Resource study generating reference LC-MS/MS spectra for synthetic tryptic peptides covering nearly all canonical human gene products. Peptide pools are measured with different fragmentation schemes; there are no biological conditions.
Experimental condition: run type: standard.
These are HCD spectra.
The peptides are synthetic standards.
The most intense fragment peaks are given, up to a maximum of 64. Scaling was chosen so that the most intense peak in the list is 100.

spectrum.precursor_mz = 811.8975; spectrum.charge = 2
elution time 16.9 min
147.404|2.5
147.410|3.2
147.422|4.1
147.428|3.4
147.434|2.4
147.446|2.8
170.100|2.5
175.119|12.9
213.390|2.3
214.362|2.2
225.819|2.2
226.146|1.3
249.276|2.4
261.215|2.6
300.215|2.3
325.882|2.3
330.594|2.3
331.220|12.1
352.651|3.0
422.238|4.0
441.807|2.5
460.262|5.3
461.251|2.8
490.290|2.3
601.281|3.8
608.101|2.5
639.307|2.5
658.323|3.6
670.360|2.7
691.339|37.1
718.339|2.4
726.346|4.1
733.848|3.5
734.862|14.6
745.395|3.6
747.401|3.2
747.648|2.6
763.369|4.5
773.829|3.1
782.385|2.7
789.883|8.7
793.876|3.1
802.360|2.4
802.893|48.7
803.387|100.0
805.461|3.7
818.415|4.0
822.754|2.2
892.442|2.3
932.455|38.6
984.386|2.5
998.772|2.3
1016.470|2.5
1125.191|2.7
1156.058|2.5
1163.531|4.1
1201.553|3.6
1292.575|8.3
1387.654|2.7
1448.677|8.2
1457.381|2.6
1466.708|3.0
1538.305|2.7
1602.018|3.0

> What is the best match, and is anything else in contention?
1. PGPGLGPDNQTEERR [99%]

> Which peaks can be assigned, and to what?
y1 175.119
y2 331.220
b5 422.238
y3 460.262
b6-18 461.251
y10^2 601.281
b8 691.339
y13-17^2 726.346
y13^2 734.862
y14^2 763.369
precursor-18^2 802.893
precursor-17^2 803.387
y6 818.415
y7 932.455
b11-18 1016.470
b12 1163.531
y10 1201.553
b13 1292.575
b14 1448.677

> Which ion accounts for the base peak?
mz=803.387; ion=precursor-17^2; description=the whole peptide after loss of ammonia

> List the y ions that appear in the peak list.
y1, y2, y3, y6, y7, y10, y13 and y14.